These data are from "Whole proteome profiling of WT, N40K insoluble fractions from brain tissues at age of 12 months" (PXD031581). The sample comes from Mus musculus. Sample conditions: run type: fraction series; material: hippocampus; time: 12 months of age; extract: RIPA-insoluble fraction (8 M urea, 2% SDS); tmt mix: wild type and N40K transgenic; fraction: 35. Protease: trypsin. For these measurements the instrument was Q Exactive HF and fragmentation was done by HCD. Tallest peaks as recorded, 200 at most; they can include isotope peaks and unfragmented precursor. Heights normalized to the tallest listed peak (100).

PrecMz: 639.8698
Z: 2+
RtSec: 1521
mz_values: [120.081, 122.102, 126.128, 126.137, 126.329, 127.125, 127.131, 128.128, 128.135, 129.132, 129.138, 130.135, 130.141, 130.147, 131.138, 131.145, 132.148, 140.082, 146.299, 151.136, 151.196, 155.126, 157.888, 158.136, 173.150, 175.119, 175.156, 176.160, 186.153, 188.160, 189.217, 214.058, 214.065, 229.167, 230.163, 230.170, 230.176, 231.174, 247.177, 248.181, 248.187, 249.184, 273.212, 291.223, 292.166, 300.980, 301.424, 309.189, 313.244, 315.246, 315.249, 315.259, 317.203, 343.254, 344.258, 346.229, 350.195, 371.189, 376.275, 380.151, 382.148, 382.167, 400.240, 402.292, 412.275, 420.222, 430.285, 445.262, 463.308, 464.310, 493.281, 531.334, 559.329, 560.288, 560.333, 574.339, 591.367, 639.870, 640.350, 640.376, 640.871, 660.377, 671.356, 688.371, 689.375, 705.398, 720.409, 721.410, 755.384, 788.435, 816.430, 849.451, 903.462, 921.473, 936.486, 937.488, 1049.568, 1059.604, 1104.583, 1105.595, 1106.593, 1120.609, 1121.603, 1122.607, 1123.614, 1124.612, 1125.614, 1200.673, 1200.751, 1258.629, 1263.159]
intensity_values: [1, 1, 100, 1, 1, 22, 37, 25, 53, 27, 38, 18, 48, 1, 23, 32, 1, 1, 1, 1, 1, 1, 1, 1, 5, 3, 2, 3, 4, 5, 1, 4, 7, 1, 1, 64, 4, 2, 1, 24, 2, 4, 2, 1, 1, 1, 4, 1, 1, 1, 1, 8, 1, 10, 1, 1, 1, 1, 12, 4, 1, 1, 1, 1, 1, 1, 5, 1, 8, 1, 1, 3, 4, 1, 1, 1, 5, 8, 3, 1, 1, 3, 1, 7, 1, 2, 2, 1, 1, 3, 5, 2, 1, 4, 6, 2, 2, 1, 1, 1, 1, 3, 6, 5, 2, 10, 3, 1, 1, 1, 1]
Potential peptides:
#1 (+229.16)-LSEEQSK(+229.16) - 0.99
Modifications: a TMT 6/10/11-plex tag on the N-terminus and a TMT 6/10/11-plex tag on K7; Error: +1.4 ppm; Intensity explained: 80%; Protein match: Tetratricopeptide repeat protein 9A (Ttc9, Q3V038); Position in protein: 112-118; Observed mass: 1277.725 Da
Assignments: 126.128 is tag reporter, 126.137 is tag reporter, 127.125 is tag reporter, 127.131 is tag reporter, 128.128 is tag reporter, 128.135 is tag reporter, 129.132 is tag reporter, 129.138 is tag reporter, 130.135 is tag reporter, 130.141 is tag reporter, 130.147 is tag reporter, 131.138 is tag reporter, 131.145 is tag reporter, 132.148 is tag reporter+i, 230.170 is intact tag, 231.174 is intact tag+i, 315.259 is a1, 343.254 is b1, 344.258 is b1+i, 376.275 is y1, 402.292 is a2, 412.275 is b2-H2O, 430.285 is b2, 463.308 is y2, 464.310 is y2+i, 531.334 is a3, 559.329 is b3, 560.333 is b3+i, 574.339 is y3-NH3, 591.367 is y3, 639.870 is precursor(2+), 640.376 is precursor(2+)+i, 660.377 is a4, 688.371 is b4, 689.375 is b4+i, 720.409 is y4, 721.410 is y4+i, 788.435 is a5, 816.430 is b5, 849.451 is y5, 903.462 is b6, 936.486 is y6, 937.488 is y6+i